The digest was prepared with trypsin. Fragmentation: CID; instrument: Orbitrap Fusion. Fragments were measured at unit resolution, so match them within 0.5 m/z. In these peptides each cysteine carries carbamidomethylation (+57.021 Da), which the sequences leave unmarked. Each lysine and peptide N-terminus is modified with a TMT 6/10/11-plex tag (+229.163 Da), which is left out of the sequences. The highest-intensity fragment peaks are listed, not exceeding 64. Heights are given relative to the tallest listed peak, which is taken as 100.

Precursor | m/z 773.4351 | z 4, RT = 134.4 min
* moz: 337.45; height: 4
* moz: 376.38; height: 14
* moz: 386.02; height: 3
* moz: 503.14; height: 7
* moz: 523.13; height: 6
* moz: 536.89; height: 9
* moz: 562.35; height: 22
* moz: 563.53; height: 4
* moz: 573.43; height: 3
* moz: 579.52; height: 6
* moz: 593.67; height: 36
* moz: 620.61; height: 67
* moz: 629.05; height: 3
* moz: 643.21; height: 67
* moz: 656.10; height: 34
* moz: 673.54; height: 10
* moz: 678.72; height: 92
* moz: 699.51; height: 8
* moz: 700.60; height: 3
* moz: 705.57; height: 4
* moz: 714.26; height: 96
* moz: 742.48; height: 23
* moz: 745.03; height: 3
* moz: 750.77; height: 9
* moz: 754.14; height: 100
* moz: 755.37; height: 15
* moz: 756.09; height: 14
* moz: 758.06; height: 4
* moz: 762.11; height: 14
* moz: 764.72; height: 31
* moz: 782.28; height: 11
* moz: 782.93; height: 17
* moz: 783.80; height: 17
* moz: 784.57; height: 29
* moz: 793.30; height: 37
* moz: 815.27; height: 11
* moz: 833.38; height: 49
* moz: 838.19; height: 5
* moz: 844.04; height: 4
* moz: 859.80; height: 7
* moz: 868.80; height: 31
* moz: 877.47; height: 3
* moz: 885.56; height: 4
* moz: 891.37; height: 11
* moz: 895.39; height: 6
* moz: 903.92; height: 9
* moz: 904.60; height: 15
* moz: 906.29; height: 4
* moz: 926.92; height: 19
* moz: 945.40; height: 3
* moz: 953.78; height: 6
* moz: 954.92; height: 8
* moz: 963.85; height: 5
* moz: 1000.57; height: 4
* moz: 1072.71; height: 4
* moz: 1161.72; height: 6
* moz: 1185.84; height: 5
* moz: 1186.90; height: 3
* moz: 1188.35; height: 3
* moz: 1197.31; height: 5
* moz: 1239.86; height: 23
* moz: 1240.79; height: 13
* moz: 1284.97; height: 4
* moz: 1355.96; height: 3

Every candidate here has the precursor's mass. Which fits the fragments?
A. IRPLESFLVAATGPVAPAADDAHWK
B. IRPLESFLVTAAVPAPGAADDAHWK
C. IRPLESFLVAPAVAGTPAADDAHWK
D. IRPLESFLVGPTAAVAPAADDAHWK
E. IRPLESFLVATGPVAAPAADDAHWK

A, that is, IRPLESFLVAATGPVAPAADDAHWK.

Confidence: 99%
Fragment matches: y1+ 376.38, y4++ 386.02, y2+ 562.35, y2+ isotope 563.53, b8++ 593.67, y9++ 620.61, b9++ 643.21, y10++ 656.10, b10++ 678.72, y3+ 699.51, y3+ isotope 700.60, b11++ 714.26, y12++ 754.14, b12++ 764.72, y13++ 782.28, b13++ 793.30, y14++ 833.38, y15++ 868.80, y5+ 885.56, b15++ 891.37, y16++ 903.92, b16++ 926.92, y17++ 953.78, y6+ 1000.57, b7+ 1072.71, b8+ 1185.84, b8+ isotope 1186.90, y9+ or y22-NH3++ 1239.86, b9+ 1284.97, b10+ 1355.96